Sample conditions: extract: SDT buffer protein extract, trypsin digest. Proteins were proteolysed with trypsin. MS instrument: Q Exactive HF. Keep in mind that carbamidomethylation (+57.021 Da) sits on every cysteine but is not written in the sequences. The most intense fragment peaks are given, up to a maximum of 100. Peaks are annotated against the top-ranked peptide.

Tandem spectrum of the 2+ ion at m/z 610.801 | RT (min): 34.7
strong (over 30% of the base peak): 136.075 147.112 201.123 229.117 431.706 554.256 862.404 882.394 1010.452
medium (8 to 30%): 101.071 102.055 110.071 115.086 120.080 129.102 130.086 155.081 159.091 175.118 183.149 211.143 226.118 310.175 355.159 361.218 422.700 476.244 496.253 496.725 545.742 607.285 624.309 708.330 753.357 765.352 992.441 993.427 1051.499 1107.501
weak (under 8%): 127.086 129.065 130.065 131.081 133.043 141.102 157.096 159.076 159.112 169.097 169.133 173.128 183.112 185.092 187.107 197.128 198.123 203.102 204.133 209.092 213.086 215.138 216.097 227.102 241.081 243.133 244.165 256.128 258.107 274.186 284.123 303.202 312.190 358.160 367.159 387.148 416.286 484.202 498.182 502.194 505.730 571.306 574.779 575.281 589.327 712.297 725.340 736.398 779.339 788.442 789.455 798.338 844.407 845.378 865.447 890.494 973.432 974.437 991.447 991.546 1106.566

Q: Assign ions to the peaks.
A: 554.256 [y8++], 882.394 [y6], 136.075 [Y immonium], 1010.452 [y7], 147.112 [y1], 129.102 [y1-H2O], 993.427 [y7-NH3], 545.742 [y8-NH3++], 310.175 [y2], 607.285 [y4-NH3], 130.086 [y1-NH3], 183.149 [a2], 496.253 [y3], 1107.501 [y8], 102.055 [E immonium], 101.071 [Q immonium], 753.357 [y5], 355.159 [int. PQE], 211.143 [b2], 159.091 [W immonium], 992.441 [y7-H2O], 496.725 [y7-H2O++], 624.309 [y4], 798.338 [int. PQEEQW], 484.202 [int. PQEE], 387.148 [int. QEE], 725.340 [b6], 505.730 [y7++]

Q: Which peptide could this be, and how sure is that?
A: LPQEEQWYK, probability 99%

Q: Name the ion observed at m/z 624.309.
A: That's y4 at m/z 624.309, in other words the last 4 residues (QWYK), charge 1+.

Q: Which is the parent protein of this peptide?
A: NADH dehydrogenase [ubiquinone] 1 beta subcomplex subunit 9 (LOC116296596, A0A6P8HYX0, Actinia tenebrosa), residues 108 to 116.

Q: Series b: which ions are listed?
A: b2 and b6.